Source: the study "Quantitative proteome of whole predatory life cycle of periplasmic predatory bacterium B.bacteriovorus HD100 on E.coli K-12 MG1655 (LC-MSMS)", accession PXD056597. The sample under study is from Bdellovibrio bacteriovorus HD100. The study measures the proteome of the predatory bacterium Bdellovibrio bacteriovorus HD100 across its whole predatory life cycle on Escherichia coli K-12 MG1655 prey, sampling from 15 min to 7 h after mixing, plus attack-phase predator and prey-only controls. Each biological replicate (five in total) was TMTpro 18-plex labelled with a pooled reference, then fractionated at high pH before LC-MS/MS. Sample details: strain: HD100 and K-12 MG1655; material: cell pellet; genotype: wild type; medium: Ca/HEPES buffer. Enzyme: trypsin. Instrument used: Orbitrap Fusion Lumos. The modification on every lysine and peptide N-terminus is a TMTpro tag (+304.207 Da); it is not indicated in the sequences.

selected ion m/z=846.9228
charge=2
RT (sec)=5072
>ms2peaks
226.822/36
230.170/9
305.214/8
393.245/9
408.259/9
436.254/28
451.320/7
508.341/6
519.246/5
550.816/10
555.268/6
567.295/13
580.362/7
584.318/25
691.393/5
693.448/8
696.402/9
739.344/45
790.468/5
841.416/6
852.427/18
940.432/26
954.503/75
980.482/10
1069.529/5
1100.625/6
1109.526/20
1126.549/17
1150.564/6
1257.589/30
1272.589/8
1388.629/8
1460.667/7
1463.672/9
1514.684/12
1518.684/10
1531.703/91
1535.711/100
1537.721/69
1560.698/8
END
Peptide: MMGDIQEYFVR
Assignment confidence: 99%
Other contenders: none
Chemical formula: C69[13C]7H118N16[15N]2O21S2 | Calculated mass: 1691.8336 Da | Precursor error: -1.5 ppm | Cleavages seen: 8 of 10 | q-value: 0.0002 | Neutral mass: 1691.831 Da
Annotated peaks:
m/z 584.32: y4+
m/z 841.42: y6+
m/z 954.50: y7+
m/z 1069.53: y8+
m/z 1126.55: y9+
m/z 1257.59: y10+
m/z 436.25: b1+
m/z 567.30: b2+
m/z 739.34: b4+
m/z 852.43: b5+
m/z 980.48: b6+
m/z 1109.53: b7+
m/z 1272.59: b8+
m/z 555.27: y9-NH3++
m/z 408.26: a1+
m/z 305.21: cleaved tag